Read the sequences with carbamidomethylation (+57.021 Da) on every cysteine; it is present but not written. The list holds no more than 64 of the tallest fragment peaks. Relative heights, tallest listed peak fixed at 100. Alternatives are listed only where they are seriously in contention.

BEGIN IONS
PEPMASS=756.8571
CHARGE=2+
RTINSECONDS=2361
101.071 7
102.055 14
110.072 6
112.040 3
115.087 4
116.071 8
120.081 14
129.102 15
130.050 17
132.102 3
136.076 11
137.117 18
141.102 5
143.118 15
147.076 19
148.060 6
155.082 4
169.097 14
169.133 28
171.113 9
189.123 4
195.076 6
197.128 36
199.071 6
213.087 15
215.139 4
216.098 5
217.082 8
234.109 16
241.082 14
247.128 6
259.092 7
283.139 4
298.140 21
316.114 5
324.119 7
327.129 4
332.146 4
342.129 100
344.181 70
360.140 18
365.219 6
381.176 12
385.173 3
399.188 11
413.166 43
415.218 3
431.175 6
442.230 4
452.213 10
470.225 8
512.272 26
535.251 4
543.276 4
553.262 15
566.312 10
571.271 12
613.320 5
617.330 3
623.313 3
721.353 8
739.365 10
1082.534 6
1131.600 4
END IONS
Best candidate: [Acetyl]-SETAPAETATPAPVE
Estimated confidence: 99%
Modified residues: acetylation on the N-terminus
Elemental formula: C64H101N15O27
Precursor mass error: +0.3 ppm
Intensity explained: 61%
Cleavages seen: 10 of 14
Species: Homo sapiens
Residues the ladder does not order: P5-A9
Matched peaks:
* 102.055 = a1
* 130.050 = b1
* 141.102 = internal-AP-CO
* 148.060 = y1
* 169.097 = internal-AP
* 169.133 = internal-PV-CO
* 197.128 = internal-PV
* 241.082 = b2-H2O
* 247.128 = y2
* 259.092 = b2
* 298.140 = internal-PAE
* 332.146 = a3
* 342.129 = b3-H2O
* 344.181 = y3
* 360.140 = b3
* 365.219 = internal-PAPV
* 399.188 = internal-ETAP
* 413.166 = b4-H2O
* 415.218 = y4
* 431.175 = b4
* 470.225 = internal-PAETA
* 512.272 = y5
* 571.271 = internal-PAETAT
* 613.320 = y6
* 1082.534 = y11

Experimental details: This one is from Homo sapiens. Sample details: strain: MCF-7; material: cell lysate; method: SILAC, Q Exactive; silac pair: MCF-7 vs MCF-7 control. Which fragmentation method? HCD.